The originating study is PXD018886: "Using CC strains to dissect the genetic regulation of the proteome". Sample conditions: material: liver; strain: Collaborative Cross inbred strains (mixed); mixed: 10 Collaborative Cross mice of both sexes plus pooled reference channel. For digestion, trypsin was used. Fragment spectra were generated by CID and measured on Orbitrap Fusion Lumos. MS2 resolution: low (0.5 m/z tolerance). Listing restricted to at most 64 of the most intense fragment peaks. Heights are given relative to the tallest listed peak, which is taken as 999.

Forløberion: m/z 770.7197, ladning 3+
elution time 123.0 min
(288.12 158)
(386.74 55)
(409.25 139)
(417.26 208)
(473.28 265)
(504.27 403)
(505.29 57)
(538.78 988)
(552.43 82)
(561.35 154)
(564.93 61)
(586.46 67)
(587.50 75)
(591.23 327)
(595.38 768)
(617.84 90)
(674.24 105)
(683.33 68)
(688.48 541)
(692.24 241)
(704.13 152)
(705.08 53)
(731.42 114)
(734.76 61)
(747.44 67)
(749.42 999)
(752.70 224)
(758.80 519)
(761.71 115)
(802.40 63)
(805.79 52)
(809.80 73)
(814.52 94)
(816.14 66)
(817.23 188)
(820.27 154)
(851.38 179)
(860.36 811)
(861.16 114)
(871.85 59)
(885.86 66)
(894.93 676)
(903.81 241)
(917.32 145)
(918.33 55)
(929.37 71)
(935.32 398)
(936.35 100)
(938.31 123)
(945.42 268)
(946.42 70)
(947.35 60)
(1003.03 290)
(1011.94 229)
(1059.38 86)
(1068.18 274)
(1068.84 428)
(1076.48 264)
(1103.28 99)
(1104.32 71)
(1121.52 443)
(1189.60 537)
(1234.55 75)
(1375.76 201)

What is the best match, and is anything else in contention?
[TMT6plex]-LC[Carbamidomethyl]SNIQMLWDQTSSEIR (0.99)

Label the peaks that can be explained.
288.12  y2
409.25  b5 2+
417.26  y3
473.28  b6 2+
504.27  y4
505.29  y4 isotope
538.78  b7 2+
552.43  y9-H2O 2+
561.35  y9 2+
586.46  b8-H2O 2+
591.23  y5
595.38  b8 2+
617.84  y10 2+
674.24  y6-H2O or y11-H2O 2+
683.33  y11 2+
688.48  b9 2+
692.24  y6
704.13  b4
705.08  b4 isotope
747.44  y12 2+
802.40  y7-H2O
809.80  b11 2+
817.23  b5
820.27  y7
851.38  b12-H2O 2+
860.36  b12 2+
894.93  b13-H2O 2+
903.81  b13 2+
917.32  y8-H2O or a6
935.32  y8
936.35  y8 isotope
938.31  b14-H2O 2+
945.42  b6
946.42  b6 isotope
1003.03  b15-H2O 2+
1011.94  b15 2+
1059.38  b7-NH3 or b16-H2O 2+
1068.84  b16 2+
1076.48  b7
1121.52  y9
1189.60  b8
1234.55  y10
1375.76  b9

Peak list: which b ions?
b4, b5, b6, b7, b8, b9, b11, b12, b13, b15 and b16.

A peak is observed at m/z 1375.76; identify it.
The ion b9 accounts for m/z 1375.76: the first 9 residues (LCSNIQMLW), charge 1+.

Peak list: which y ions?
y2, y3, y4, y5, y6, y7, y8, y9, y10, y11 and y12.

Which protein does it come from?
Cis-retinol/3alpha hydroxysterol short-chain dehydrogenase-like protein (Rdh16f2, Q8K3M1), residues 220 to 236.